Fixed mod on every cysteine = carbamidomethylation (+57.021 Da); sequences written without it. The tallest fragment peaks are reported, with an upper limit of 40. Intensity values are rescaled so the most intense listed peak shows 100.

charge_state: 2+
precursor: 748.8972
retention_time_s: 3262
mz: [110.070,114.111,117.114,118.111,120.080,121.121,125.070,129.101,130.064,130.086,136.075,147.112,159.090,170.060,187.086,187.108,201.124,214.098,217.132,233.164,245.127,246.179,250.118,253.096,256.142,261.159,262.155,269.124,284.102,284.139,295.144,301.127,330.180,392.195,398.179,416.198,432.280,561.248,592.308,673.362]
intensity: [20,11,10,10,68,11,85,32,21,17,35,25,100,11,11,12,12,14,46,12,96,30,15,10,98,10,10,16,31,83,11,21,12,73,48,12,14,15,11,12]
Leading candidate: PWNYPFFLSVVK (prob. 99%)
Modifications: none
Share of listed intensity explained: 73%
Bonds covered: 6 of 11
Measured neutral mass: 1495.780 Da
Termini: one end was not made by the enzyme
Peaks accounted for: 159.090 [W immonium], 256.142 [a2], 245.127 [internal PF], 284.139 [b2], 392.195 [internal PFF], 120.080 [F immonium], 398.179 [b3], 217.132 [internal PF-CO], 136.075 [Y immonium], 129.101 [y1-H2O], 246.179 [y2], 147.112 [y1], 301.127 [internal WN], 130.086 [y1-NH3], 561.248 [b4], 432.280 [y4], 233.164 [internal FL-CO], 187.108 [internal SV], 201.124 [internal LS], 295.144 [internal FF], 592.308 [internal PFFLS], 261.159 [internal FL]

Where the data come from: Species in the dataset: Rattus norvegicus and Clonorchis sinensis. Sample conditions: time: adult stage. enzyme=trypsin. Data were collected on LTQ Orbitrap Elite.